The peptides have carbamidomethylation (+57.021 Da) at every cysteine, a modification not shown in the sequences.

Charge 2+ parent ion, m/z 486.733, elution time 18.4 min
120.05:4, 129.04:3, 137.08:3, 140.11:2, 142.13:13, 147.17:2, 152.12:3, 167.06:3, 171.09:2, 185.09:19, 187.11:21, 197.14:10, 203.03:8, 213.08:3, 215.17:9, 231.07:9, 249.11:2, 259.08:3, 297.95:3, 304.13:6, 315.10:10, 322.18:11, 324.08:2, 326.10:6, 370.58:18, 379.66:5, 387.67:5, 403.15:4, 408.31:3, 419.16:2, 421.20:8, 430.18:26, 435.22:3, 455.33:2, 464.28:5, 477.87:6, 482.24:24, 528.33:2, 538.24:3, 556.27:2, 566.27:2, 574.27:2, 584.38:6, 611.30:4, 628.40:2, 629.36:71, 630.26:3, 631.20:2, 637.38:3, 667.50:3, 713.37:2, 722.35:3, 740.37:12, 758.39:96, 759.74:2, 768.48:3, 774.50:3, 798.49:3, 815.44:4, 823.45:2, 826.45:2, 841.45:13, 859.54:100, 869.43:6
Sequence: ITEFCHR(+10)
Match probability: 0.99
PTMs: a heavy SILAC label on R7
Elemental formula: C35[13C]6H63N9[15N]4O12S
Theoretical neutral mass: 971.4523 Da
Intensity explained: 71%
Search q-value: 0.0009
Taxon: Homo sapiens
Neutral mass: 971.451 Da
Stretches of unproven order: none
Assignments:
ion	m/z
y6+	859.54
y5+	758.39
y4+	629.36
y6++	430.18
y3+	482.24
a2+	187.11
y1+	185.09
y6-H2O+	841.45
y5-H2O+	740.37
y2+	322.18
y4++	315.10
b2-H2O+	197.14
b2+	215.17
b3-H2O+	326.10
y3-H2O+	464.28
y4-H2O+	611.30
imm F	120.05
y4+ M+1	630.26

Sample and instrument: The sample is from Homo sapiens. Recorded for this sample: strain: HEK293 Flp-In T-REx; material: whole cell lysate; medium: SILAC DMEM high glucose with 10% dialyzed FBS; time: 72 h after siRNA transfection; silac mix: TRABD siRNA versus non-targeting siRNA. Digestion of the proteins employed trypsin. These are HCD spectra acquired on Orbitrap Ascend. Low-resolution MS/MS; allow 0.5 m/z on fragment masses.